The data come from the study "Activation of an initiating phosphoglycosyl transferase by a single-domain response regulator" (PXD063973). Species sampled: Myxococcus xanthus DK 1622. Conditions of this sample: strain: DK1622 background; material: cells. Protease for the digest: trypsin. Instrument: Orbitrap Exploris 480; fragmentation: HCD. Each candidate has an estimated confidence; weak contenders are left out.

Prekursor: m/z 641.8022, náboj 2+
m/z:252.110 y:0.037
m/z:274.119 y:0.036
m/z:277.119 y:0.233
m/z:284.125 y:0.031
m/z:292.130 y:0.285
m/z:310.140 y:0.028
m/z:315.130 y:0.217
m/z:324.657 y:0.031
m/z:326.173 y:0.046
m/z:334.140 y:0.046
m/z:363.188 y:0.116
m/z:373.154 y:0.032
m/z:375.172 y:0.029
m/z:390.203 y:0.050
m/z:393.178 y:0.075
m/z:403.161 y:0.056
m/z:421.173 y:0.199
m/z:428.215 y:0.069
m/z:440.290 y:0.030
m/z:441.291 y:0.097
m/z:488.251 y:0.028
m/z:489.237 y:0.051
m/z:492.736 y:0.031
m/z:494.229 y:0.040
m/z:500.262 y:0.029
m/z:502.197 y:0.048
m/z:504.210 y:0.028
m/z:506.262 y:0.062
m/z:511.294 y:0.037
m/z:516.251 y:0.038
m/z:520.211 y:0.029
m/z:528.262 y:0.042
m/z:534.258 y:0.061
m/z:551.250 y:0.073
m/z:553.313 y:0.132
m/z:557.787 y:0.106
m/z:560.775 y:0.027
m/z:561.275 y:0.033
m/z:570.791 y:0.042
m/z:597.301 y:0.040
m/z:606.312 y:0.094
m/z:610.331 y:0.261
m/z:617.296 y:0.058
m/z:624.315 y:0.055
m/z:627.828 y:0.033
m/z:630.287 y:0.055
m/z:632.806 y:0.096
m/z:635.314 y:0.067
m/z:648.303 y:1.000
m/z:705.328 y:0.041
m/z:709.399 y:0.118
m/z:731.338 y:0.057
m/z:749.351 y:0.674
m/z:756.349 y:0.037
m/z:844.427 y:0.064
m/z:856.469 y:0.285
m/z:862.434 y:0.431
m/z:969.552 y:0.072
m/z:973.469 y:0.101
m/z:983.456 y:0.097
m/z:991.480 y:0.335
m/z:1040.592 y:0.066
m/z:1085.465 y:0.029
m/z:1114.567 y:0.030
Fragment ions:
- b3-H2O, 274.119
- internal FE, 277.119
- b3, 292.130
- y6^2, 324.657
- internal GFE, 334.140
- y3, 363.188
- internal PGMS, 373.154
- internal FEL, 390.203
- a4, 393.178
- b4-H2O, 403.161
- b4, 421.173
- y4, 494.229
- internal PGMSE, 502.197
- a5, 506.262
- b5-H2O, 516.251
- b5, 534.258
- y5, 551.250
- y10-H2O^2, 560.775
- y10-H2O^2 13C, 561.275
- b6-H2O, 617.296
- y6-H2O, 630.287
- y6, 648.303
- y7-H2O, 731.338
- y7, 749.351
- y8-H2O, 844.427
- y8, 862.434
- y9-H2O, 973.469
- y9, 991.480
Assignment: SGFELTPGMSEK [99%]
Modifications: none
Elemental formula: C55H87N13O20S
Calculated mass: 1281.5911 Da
Error: -1.0 ppm
Explained intensity: 63%
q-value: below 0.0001
Protein match: Fused isobutyryl-CoA mutase (icmF, Q1DA41)
Precursor neutral mass: 1281.590 Da
Residues the ladder does not order: S1-F3, S10-K12